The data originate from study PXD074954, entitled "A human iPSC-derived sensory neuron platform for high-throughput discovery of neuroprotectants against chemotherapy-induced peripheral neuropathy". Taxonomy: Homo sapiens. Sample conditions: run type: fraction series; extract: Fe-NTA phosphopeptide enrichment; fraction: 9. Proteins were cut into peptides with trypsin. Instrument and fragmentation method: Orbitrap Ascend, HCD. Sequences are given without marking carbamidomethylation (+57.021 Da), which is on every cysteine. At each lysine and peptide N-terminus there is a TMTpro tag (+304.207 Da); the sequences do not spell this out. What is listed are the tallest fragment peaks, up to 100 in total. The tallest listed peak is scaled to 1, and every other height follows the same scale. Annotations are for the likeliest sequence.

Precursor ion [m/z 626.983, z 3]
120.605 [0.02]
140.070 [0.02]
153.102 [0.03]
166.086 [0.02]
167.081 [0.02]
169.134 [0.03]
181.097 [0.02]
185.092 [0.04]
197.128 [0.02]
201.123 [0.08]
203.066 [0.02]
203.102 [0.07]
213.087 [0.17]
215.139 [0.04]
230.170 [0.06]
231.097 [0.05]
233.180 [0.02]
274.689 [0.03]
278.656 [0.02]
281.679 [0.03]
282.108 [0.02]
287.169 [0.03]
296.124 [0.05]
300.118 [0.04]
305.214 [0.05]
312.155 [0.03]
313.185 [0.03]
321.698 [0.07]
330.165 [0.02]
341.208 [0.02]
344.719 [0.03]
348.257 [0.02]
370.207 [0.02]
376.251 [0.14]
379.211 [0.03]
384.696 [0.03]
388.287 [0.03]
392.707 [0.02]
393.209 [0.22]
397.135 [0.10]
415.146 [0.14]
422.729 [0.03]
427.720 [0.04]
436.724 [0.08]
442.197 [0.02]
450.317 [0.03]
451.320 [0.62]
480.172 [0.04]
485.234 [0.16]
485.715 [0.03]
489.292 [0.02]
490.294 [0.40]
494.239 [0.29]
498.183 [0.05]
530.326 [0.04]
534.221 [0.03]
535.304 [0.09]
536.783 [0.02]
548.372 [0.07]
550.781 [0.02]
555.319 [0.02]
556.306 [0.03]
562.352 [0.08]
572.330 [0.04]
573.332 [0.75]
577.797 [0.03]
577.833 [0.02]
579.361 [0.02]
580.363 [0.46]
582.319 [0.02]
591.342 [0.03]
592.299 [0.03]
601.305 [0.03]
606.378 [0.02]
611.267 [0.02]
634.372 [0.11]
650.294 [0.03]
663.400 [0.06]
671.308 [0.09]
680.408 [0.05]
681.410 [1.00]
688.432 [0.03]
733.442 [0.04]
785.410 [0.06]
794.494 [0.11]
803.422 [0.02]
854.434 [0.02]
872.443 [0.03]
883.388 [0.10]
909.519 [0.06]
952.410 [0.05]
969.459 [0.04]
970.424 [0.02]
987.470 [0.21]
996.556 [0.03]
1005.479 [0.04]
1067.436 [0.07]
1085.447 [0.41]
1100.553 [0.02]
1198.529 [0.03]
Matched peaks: 185.092 internal-PD-CO, 197.128 internal-IT-H2O, 203.066 internal-DS, 203.102 internal-TE-CO, 213.087 internal-PD, 215.139 internal-IT, 231.097 internal-TE, 281.679 y2-H2O++, 282.108 internal-PDS-H2O, 300.118 internal-PDS, 305.214 intact tag, 312.155 internal-DIT-H2O, 330.165 internal-DIT, 341.208 y3++, 348.257 a1+, 376.251 b1+, 415.146 internal-PDSD, 451.320 y1+, 490.294 b2+, 562.352 y2-H2O+, 573.332 b3-H3PO4+, 580.363 y2+, 663.400 y3-H2O+, 671.308 b3+, 681.410 y3+, 785.410 b5-H3PO4+, 794.494 y4+, 872.443 b6-H3PO4+, 883.388 b5+, 909.519 y5+, 952.410 b6-H2O+, 970.424 b6+, 987.470 b7-H3PO4+, 996.556 y6+, 1067.436 b7-H2O+, 1085.447 b7+, 1100.553 b8-H3PO4+, 1198.529 b8+
Best candidate: ANT(ph)PDSDITEK
Certainty: firm, 99%
Modified residues: phosphorylation on T3
Molecular formula: C64[13C]14H130N15[15N]4O31P
Explained intensity: 67%
Backbone bonds with an ion: 9 of 10
Protein match: SWI/SNF-related matrix-associated actin-dependent regulator of chromatin subfamily A containing DEAD/H box 1 (SMARCAD1, Q9H4L7)
Organism: Homo sapiens
Order not shown by the fragments: P4-D5